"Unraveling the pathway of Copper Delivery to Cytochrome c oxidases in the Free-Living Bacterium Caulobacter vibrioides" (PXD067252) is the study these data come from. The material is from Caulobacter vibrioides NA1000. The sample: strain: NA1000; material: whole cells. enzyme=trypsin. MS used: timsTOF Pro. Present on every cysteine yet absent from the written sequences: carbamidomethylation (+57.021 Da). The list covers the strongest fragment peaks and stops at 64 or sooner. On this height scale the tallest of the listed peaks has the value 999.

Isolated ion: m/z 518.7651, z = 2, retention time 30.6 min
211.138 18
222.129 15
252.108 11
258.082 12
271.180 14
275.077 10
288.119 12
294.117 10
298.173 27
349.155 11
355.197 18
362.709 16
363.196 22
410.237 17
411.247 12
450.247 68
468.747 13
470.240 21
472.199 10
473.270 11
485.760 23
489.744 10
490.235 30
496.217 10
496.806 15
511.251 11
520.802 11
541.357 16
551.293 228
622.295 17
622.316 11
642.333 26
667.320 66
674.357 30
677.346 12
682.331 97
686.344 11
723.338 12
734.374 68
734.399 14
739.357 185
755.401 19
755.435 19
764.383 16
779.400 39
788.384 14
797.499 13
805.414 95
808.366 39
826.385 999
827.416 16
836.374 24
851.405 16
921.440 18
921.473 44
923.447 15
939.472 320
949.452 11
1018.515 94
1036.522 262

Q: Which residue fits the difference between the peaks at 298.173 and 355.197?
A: Gap of 57.024 observed, consistent with residue mass 57.021 for glycine (G).

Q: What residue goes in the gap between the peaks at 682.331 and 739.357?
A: The distance between the peaks is 57.026, which fits the residue mass of glycine (G), 57.021.

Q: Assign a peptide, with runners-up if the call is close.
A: {"PLSGMTGFAR": "near certain, 99%"}

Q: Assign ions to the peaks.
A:
298.173: b3
355.197: b4
450.247: y4
470.240: y9++
551.293: y5
682.331: y6
739.357: y7
808.366: y8-H2O
826.385: y8
939.472: y9
1036.522: parent

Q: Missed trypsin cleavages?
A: None present.

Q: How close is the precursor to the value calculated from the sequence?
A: Calculated m/z 518.7659 implies an error of -1.4 ppm.

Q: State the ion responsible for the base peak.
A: The signal at m/z 826.385 is annotated y8: the last 8 residues (SGMTGFAR), charge 1+.